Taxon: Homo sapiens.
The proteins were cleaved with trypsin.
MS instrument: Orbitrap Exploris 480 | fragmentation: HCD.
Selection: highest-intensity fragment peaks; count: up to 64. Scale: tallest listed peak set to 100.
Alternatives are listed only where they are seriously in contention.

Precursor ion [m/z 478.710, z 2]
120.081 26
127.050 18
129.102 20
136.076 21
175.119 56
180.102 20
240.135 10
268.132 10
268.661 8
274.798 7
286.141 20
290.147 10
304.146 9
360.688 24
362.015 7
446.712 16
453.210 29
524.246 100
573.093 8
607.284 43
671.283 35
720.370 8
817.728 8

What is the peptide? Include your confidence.
GDLM[Oxidation]AYDR (high)

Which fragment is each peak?
y(4) 524.25; y(1) 175.12; y(5)-CH4SO 607.28; y(5) 671.28; y(3) 453.21; imm Y 136.08; b(3) 286.14; p-CH4SO++ 446.71; y(2) 290.15; b(3)-H2O 268.13; y(6)-CH4SO 720.37

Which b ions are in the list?
b3.

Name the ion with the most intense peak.
It is y(4) at m/z 524.246: the last 4 residues (AYDR), charge 1+.

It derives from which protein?
Heterogeneous nuclear ribonucleoprotein K (HNRNPK, P61978), residues 318 to 325.